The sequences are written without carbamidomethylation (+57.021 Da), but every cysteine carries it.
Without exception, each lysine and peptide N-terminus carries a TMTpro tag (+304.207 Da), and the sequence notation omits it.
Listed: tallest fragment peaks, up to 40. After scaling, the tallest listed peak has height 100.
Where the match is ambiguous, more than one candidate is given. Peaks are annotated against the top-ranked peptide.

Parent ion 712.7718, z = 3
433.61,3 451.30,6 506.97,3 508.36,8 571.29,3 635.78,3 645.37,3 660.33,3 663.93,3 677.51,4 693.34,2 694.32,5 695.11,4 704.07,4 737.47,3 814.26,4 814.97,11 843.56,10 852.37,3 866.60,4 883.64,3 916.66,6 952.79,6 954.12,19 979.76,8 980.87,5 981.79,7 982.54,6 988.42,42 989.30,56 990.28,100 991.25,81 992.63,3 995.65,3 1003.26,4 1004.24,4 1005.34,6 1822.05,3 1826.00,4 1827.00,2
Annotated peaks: 451.30 y(1), 883.64 y(2), 506.97 y(3)^2, 571.29 y(4)^2, 635.78 y(5)^2, 737.47 b(1), 843.56 b(6)^2
ID: KEEEEKK - 0.85
Calculated monoisotopic mass: 2135.2944 Da | Matched intensity: 7% | Observed mass: 2135.294 Da | Residues whose order the peaks leave open: none

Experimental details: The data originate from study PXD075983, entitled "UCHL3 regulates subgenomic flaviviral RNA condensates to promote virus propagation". Derived from Homo sapiens. Recorded for this sample: strain: HEK293; material: streptavidin pulldown of cell lysate; extract: biotinylated proteins (BASU proximity labelling, streptavidin enrichment); mixed conditions: ZIKV sfRNA-BoxB or control RNA motif, Zika virus or mock infection. Protease: trypsin. Spectra from Q Exactive HF, fragmentation method CID. Fragment tolerance: 0.5 m/z.